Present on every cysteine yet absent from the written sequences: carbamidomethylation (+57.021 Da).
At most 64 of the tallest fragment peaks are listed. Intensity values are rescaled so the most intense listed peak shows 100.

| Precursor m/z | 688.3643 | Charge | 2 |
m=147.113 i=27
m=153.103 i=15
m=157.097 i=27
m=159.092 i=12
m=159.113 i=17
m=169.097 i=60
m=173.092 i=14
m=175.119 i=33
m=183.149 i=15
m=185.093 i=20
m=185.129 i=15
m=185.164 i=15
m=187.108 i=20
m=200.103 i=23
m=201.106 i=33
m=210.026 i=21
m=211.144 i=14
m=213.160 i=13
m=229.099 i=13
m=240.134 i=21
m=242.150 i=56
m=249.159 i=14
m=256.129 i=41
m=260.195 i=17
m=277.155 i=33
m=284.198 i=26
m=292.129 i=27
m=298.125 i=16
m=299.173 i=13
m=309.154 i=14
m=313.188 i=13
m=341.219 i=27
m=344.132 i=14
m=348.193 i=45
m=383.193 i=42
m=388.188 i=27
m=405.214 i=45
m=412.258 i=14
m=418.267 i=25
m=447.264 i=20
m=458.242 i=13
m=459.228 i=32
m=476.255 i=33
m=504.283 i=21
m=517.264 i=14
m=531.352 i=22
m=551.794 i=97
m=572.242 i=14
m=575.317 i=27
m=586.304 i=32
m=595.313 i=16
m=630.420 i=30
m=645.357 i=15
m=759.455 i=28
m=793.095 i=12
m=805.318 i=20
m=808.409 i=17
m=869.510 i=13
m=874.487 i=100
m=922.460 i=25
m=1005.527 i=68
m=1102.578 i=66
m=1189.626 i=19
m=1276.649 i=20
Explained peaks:
mz,ion
147.113,y_1
260.195,y_2
418.267,y_4
531.352,y_5
630.420,y_6
759.455,y_7
874.487,y_8
1005.527,y_9
1102.578,y_10
551.794,y_10++
1189.626,y_11
595.313,y_11++
1276.649,y_12
187.108,b_2
586.304,y_11-H2O++
169.097,b_2-H2O
256.129,b_3-H2O
159.113,a_2
157.097,internal SP-CO
185.093,internal SP
185.129,internal LA
185.164,internal VL-CO
201.106,internal PM-CO
213.160,internal VL
229.099,internal PM
284.198,internal VLA
572.242,internal PMDEV
Proposed peptides:
  VSSPMDEVLASLK [99%]
Calculated mass: 1374.7065 Da | Intensity explained: 51% | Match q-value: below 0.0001 | Source protein: Junction-mediating and -regulatory protein (JMY, Q8N9B5) | Location: 887-899 | Taxon: Homo sapiens | Precursor neutral mass: 1374.714 Da | Residues whose order the peaks leave open: A10-S11

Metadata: The origin of the sample is Homo sapiens. Digestion of the proteins employed trypsin. MS/MS on Orbitrap Exploris 240, fragmentation by HCD.